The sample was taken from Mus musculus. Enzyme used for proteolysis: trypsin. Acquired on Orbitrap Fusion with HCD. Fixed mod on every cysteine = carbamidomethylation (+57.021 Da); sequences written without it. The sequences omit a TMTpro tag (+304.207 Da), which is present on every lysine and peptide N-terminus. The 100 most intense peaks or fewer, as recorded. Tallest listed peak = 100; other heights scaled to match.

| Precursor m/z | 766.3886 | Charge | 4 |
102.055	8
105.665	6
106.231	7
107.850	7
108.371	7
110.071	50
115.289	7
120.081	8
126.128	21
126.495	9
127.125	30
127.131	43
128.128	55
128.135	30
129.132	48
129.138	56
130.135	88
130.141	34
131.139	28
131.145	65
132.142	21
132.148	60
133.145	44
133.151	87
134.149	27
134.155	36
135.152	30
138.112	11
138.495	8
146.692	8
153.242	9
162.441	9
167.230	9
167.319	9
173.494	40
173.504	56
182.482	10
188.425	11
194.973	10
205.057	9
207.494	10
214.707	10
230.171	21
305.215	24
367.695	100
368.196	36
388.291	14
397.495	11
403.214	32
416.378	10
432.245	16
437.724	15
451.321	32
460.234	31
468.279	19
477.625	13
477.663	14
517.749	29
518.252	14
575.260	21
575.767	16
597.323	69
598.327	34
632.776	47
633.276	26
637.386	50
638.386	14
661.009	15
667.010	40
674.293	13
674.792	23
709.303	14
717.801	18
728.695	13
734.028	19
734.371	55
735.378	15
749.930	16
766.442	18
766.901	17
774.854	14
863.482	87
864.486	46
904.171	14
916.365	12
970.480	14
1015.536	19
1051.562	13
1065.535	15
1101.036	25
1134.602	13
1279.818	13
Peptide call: YEHANDDDTSLKSDPEGEK
Estimated confidence: confident, 99%
Chemical formula: C112[13C]21H207N27[15N]6O48
Backbone bonds with an ion: 12 of 18
Protein's organism: Mus musculus
Assignments: immonium E = 102.055, immonium H = 110.071, reporter = 126.128, reporter = 127.125, reporter = 127.131, reporter = 128.128, reporter = 128.135, reporter = 129.132, reporter = 129.138, reporter = 130.135, reporter = 130.141, reporter = 131.139, reporter = 131.145, reporter = 132.142, reporter = 132.148, reporter = 133.145, reporter = 133.151, reporter = 134.149, reporter = 134.155, reporter = 135.152, intact tag = 305.215, b(3)^2 = 367.695, b(3)^2 iso1 = 368.196, b(4)^2 = 403.214, y(5)^2 = 432.245, y(1) = 451.321, b(5)^2 = 460.234, b(1) = 468.279, b(6)^2 = 517.749, b(6)^2 iso1 = 518.252, b(7)^2 = 575.260, b(7)^2 iso1 = 575.767, b(2) = 597.323, b(2) iso1 = 598.327, b(8)^2 = 632.776, b(8)^2 iso1 = 633.276, y(3) = 637.386, y(3) iso1 = 638.386, b(9)-18^2 = 674.293, b(9)-17^2 = 674.792, b(14)^3 = 734.028, y(5) = 863.482, y(5) iso1 = 864.486, y(7) = 1065.535